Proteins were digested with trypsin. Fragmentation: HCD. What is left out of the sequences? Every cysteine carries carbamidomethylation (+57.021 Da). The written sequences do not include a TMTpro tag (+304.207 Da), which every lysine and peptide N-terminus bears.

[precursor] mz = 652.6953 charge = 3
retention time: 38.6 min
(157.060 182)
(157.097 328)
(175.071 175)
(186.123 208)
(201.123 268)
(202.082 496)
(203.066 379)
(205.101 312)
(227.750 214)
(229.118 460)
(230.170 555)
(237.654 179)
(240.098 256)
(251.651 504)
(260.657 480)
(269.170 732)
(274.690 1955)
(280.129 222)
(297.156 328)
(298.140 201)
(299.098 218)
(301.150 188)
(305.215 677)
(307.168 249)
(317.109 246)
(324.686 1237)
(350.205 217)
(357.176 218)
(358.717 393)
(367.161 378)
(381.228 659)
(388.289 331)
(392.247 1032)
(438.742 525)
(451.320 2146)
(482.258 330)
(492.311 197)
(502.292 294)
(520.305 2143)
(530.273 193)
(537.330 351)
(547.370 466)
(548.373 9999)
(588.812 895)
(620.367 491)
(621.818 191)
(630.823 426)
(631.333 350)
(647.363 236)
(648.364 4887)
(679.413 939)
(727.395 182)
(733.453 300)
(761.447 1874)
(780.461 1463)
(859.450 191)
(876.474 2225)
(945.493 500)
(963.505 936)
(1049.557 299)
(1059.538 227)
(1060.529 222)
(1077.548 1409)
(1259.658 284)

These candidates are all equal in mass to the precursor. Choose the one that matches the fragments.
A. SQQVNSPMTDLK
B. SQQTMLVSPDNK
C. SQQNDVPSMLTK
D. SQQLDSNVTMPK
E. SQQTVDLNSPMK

Selected: D, SQQLDSNVTMPK. In terms of matched b and y ions, the counts are 4 for A, 4 for B, 4 for C, 12 for D and 6 for E.

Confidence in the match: 0.99
Identified fragments: int. DS-CO = 175.071, int. VT = 201.123, int. SN = 202.082, int. DS = 203.066, int. LD = 229.118, y(2)++ = 274.690, int. DSN-H2O = 299.098, int. SNV = 301.150, intact tag = 305.215, int. DSN = 317.109, int. QLD = 357.176, b(1) = 392.247, y(1) = 451.320, a(2) = 492.311, b(2)-H2O = 502.292, b(2) = 520.305, y(2) = 548.373, a(3) = 620.367, b(3)-NH3 = 631.333, b(3) = 648.364, y(3) = 679.413, a(4) = 733.453, b(4) = 761.447, y(4) = 780.461, b(5)-NH3 = 859.450, b(5) = 876.474, b(6)-H2O = 945.493, b(6) = 963.505, a(7) = 1049.557, b(7)-H2O = 1059.538, b(7)-NH3 = 1060.529, b(7) = 1077.548, b(9)-H2O = 1259.658